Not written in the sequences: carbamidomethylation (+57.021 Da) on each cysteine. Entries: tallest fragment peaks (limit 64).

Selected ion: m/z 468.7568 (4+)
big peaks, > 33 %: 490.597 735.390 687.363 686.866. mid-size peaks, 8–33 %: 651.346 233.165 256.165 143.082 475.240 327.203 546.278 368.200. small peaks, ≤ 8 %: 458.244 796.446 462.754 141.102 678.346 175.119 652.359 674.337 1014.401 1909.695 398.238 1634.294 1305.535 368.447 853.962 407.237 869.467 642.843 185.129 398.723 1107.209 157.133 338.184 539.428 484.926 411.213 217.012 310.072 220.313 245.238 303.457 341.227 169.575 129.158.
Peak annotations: 175.119 y_1 | 338.184 y_2 | 475.240 y_3 | 546.278 y_4 | 674.337 y_5 | 651.346 y_11^2+ | 686.866 y_12^2+ | 458.244 y_12^3+ | 735.390 y_13^2+ | 490.597 y_13^3+ | 143.082 b_2 | 256.165 b_3 | 678.346 y_12-NH3^2+ | 157.133 AL-CO internal | 185.129 AL internal | 341.227 ALR internal | 687.363 y_12^2+ 13C
Likeliest peptide: AALFPALRPGGFQAHYR, very high, 99%
Formula: C88H130N26O20
Monoisotopic mass: 1870.9955 Da
Mass error: +1.4 ppm
Explained intensity: 75%
Source protein: Sequestosome-1 (SQSTM1, Q13501)
Location: 52-68
Species: Homo sapiens
Observed mass: 1870.998 Da

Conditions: organism=Homo sapiens. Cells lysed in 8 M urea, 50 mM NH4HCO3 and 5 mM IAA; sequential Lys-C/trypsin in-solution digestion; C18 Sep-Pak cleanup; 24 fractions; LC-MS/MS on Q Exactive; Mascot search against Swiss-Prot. The sample: run type: fraction series; strain: MHCC97H; material: cells; health: hepatocellular carcinoma; method: Q Exactive, data-dependent LC-MS/MS; fraction: fraction 22. The method of fragmentation was HCD.